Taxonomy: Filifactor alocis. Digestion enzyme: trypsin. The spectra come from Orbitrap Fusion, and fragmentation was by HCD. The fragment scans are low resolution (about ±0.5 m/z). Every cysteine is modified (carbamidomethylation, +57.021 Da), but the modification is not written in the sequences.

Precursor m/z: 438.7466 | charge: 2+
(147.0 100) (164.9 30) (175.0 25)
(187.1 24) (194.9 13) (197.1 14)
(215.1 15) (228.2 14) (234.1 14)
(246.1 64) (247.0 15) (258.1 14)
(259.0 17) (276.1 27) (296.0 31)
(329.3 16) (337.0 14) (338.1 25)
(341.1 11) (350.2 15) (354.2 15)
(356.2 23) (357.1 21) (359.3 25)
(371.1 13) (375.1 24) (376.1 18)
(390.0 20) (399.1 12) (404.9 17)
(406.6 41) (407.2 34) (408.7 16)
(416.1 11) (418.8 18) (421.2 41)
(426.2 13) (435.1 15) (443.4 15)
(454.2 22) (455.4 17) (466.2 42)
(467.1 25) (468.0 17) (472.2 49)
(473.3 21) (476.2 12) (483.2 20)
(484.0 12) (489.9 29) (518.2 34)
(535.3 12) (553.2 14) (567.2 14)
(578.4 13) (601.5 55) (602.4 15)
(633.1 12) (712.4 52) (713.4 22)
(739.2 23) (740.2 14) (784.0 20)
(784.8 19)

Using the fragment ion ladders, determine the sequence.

Taking the precursor at m/z 438.7466 with its charge of 2+, we get a neutral mass of 875.479 Da.

Starting from water plus a proton (19.018), the y series reads from the C-terminus:
y1 147.0: +128.0 = K/Q
y2 246.1: +99.1 = V
y3 359.3: +113.2 = L/I
y4 472.2: +112.9 = L/I
y5 601.5: +129.3 = E
Subtract the last y ion from the whole peptide (MH+): 275.0 = maybe C(+57.02) + D, or F + K/Q, or K/Q + M(+15.99); order not shown

b ladder, starting at 1.007 for a proton, read from the N-terminus:
b2 276.1: +275.1 = maybe C(+57.02) + D, or F + K/Q, or K/Q + M(+15.99); order not shown
b3 404.9: +128.8 = E
b4 518.2: +113.3 = L/I
Remainder from the last b ion to MH+ minus water: 340.3 = an open gap

Putting the steps together: <275.1>ELLV(K/Q). This is not a full sequence. Leu and Ile weigh the same, so both are written L.

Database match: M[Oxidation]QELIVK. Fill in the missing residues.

275.1 Da is M[Oxidation]Q, whose residues add up to 275.094.
The peptide's calculated mass is 875.479 Da.

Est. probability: 99%
Matched peaks: 147.0 = y1+; 228.2 = y2-H2O+; 246.1 = y2+; 258.1 = b2-H2O+; 259.0 = b2-NH3+; 276.1 = b2+; 359.3 = y3+; 404.9 = b3+; 472.2 = y4+; 473.3 = y4+ isotope; 518.2 = b4+; 601.5 = y5+; 602.4 = y5+ isotope